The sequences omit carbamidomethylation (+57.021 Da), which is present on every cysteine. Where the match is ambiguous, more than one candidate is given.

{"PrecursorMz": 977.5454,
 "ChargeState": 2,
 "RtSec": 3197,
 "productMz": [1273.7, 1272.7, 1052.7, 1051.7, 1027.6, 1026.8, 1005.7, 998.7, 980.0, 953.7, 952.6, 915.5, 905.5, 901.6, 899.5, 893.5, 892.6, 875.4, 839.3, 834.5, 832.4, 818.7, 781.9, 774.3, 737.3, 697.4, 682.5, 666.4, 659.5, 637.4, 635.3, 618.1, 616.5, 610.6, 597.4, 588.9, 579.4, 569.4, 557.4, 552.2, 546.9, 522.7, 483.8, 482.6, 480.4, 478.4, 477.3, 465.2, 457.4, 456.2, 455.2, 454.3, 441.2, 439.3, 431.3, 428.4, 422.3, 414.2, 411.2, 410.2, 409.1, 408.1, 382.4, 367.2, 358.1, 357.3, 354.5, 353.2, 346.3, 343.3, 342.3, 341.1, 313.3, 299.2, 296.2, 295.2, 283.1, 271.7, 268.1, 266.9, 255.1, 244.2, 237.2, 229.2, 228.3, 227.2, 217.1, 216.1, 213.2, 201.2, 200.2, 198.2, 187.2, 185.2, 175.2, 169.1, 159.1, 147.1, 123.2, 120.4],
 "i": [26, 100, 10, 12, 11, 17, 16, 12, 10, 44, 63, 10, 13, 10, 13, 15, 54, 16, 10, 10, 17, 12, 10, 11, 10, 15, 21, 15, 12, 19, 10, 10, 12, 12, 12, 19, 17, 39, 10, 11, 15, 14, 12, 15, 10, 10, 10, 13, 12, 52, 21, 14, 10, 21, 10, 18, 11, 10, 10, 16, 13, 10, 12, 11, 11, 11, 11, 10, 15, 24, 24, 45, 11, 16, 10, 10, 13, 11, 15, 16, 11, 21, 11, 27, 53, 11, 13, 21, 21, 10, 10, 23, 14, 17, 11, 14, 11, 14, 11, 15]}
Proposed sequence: INIDIIPGILPVCNFQK 99%
PTMs: only the fixed ones
Monoisotopic mass: 1953.0758 Da
Precursor mass error: +0.3 ppm
Matched intensity: 30%
Bonds covered: 9 of 16
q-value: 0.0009
From protein: 5,10-methylenetetrahydrofolate reductase (metF, P57154)
Residues: 203-219
Stretches of unproven order: I1-N2, P7-I9, P11-N14, F15-Q16
Ion assignments:
1272.7,y11
892.6,y7
228.3,b2
456.2,b4
341.1,b3
569.4,b5
1273.7,y11 M+1
439.3,b4-NH3
682.5,b6
875.4,y7-NH3
1005.7,y8
893.5,y7 M+1
147.1,y1
552.2,b5-NH3
422.3,y3
313.3,a3
200.2,a2

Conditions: Sample origin: Buchnera aphidicola str. APS (Acyrthosiphon pisum). The sample: strain: APS (symbiont of Acyrthosiphon pisum); material: Buchnera cells isolated from pea aphids; host: Acyrthosiphon pisum line LSR1, 4th instar. Proteins were cut into peptides with trypsin. Measurements were performed with Orbitrap Fusion as the instrument. Fragments were measured at unit resolution, so match them within 0.5 m/z.